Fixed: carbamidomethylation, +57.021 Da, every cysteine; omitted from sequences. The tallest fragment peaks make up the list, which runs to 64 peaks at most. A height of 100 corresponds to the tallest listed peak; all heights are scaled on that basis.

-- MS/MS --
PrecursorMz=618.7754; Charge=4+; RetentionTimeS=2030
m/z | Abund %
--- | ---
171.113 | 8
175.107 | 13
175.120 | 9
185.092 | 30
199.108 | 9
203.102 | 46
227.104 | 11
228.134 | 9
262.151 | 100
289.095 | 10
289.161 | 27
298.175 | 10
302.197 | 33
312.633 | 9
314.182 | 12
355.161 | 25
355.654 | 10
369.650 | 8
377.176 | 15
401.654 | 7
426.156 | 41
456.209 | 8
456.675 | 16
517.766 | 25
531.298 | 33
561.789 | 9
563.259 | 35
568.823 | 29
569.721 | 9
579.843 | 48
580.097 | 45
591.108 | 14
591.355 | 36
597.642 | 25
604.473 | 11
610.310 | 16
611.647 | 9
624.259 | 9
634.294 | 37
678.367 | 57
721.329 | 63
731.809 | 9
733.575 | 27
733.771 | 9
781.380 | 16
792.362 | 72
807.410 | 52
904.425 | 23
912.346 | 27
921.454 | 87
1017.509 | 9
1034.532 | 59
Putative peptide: CQHPTCQPEQTAK[GG]ASAWDSR
Match probability: 0.99
PTMs: a diglycine remnant of ubiquitin on K13
Calculated mass: 2471.0706 Da
Share of listed intensity explained: 35%
Cleavages seen: 12 of 19
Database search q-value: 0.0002
Source protein: DNA annealing helicase and endonuclease ZRANB3 (Zranb3, Q6NZP1)
Protein positions: 905-924
Protein's organism: Mus musculus
Stretches of unproven order: C1-Q2, P4-T5, C6-Q7, P8-E9, Q10-K13
Peak identities: 262.151 = y2, 792.362 = y7, 721.329 = y6, 426.156 = b3, 634.294 = y5, 563.259 = y4, 912.346 = b7, 355.161 = QPE internal, 456.675 = b7++, 377.176 = y3, 289.095 = b2, 175.120 = y1, 624.259 = b5, 312.633 = b5++, 569.721 = b9++, 456.209 = PEQT internal

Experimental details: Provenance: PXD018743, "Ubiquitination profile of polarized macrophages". The biological material was derived from Mus musculus. Enzyme used for proteolysis: trypsin. Fragmentation: HCD; instrument: Q Exactive.